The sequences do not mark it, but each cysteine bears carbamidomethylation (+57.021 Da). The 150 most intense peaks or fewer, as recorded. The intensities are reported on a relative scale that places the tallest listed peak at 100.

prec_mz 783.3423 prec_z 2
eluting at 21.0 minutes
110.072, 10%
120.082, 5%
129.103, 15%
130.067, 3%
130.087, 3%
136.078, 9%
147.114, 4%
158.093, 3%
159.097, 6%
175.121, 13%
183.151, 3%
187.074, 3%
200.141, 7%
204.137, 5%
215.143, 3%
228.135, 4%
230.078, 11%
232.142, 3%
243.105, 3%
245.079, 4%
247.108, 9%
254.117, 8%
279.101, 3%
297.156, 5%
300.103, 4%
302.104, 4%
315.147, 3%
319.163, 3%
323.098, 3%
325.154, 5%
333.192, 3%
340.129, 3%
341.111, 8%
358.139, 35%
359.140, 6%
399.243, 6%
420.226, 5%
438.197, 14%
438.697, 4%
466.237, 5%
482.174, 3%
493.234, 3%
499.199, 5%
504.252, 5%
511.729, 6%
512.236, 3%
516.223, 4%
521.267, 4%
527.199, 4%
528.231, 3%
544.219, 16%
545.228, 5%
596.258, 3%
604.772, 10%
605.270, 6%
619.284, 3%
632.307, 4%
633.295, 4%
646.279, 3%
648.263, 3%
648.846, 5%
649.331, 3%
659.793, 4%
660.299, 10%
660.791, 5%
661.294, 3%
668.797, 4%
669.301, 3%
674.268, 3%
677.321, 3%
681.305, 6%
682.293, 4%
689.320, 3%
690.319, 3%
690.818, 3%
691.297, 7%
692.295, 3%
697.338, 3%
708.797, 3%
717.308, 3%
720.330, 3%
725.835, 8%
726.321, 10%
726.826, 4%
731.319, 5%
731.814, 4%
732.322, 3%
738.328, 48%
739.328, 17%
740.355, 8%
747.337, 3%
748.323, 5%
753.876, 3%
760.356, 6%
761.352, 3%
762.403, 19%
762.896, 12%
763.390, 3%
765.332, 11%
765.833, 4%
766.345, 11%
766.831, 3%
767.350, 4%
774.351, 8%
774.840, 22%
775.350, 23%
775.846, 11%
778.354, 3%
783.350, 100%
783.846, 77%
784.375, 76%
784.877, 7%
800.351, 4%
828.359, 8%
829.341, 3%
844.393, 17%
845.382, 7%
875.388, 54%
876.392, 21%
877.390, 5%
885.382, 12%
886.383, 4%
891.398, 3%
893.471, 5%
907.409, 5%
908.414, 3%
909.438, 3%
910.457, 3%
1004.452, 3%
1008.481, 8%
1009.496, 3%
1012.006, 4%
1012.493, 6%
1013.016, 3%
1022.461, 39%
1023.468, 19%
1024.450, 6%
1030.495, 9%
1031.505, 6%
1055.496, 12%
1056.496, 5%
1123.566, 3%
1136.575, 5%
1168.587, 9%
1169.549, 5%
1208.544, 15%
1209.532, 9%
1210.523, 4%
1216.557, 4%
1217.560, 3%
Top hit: DNQWFHGCTSTGR, 99%
Modified residues: only the fixed ones; Error: +14.2 ppm; Intensity explained: 36%; Protein's organism: Homo sapiens; Neutral mass: 1564.670 Da; Specificity: one end was not made by the enzyme; Order not shown by the fragments: D1-N2
Ions assigned: imm(H) at 110.072, imm(F) at 120.082, y1-NH3 at 158.093, y1 at 175.121, b2 at 230.078, y2 at 232.142, QW internal at 315.147, y3 at 333.192, b3-H2O at 340.129, b3-NH3 at 341.111, b3 at 358.139, b3 13C at 359.140, y4 at 420.226, y8²⁺ at 438.197, y8²⁺ 13C at 438.697, y5-NH3 at 504.252, y9²⁺ at 511.729, a4 at 516.223, y5 at 521.267, b4-NH3 at 527.199, b4 at 544.219, b4 13C at 545.228, y10-NH3²⁺ at 596.258, y10²⁺ at 604.772, y10²⁺ 13C at 605.270, y11-H2O²⁺ at 659.793, y11²⁺ at 668.797, y11²⁺ 13C at 669.301, b5-NH3 at 674.268, y6 at 681.305, b5 at 691.297, b5 13C at 692.295, y12-NH3²⁺ at 717.308, y7 at 738.328, y7 13C at 739.328, a6 at 800.351, b6 at 828.359, y8 at 875.388, y8 13C at 876.392, y8 13C2 at 877.390, b7 at 885.382, b7 13C at 886.383, y9-H2O at 1004.452, y9 at 1022.461, y9 13C at 1023.468, y10 at 1208.544

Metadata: Sample: Homo sapiens. Sample conditions: strain: HK-2; material: cells. Proteolysis: trypsin. Instrument = Q Exactive; fragmentation = HCD.